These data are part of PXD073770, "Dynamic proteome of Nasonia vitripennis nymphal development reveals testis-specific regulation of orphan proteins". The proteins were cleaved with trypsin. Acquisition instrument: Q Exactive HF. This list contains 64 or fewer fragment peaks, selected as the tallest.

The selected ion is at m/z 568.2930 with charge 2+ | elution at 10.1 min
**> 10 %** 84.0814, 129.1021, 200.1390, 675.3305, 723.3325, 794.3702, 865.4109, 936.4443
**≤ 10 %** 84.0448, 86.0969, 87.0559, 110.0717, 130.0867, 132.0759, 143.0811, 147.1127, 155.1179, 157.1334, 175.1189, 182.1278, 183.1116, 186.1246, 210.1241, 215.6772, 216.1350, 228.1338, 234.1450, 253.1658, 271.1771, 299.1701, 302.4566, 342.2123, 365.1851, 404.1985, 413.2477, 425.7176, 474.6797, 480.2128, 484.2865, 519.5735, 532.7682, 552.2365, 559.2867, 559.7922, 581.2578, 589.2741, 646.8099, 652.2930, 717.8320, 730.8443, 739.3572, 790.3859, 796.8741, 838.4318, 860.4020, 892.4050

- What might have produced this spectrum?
  AKAAAAATDMSK - 99%

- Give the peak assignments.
  K-NH3 immonium = 84.0814, y_1-H2O = 129.1021, y_1-NH3 = 130.0867, AA internal = 143.0811, y_1 = 147.1127, b_2-H2O = 182.1278, b_2-NH3 = 183.1116, b_2 = 200.1390, y_2-H2O = 216.1350, y_2 = 234.1450, b_3-H2O = 253.1658, b_3 = 271.1771, b_4 = 342.2123, y_3 = 365.1851, b_5 = 413.2477, y_4 = 480.2128, b_6 = 484.2865, y_11++ = 532.7682, precursor-H2O++ = 559.2867, precursor-H2O++ isotope = 559.7922, y_5 = 581.2578, y_6 = 652.2930, y_7 = 723.3325, y_8 = 794.3702, y_9 = 865.4109, y_10 = 936.4443

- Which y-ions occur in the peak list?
  y1, y2, y3, y4, y5, y6, y7, y8, y9, y10 and y11.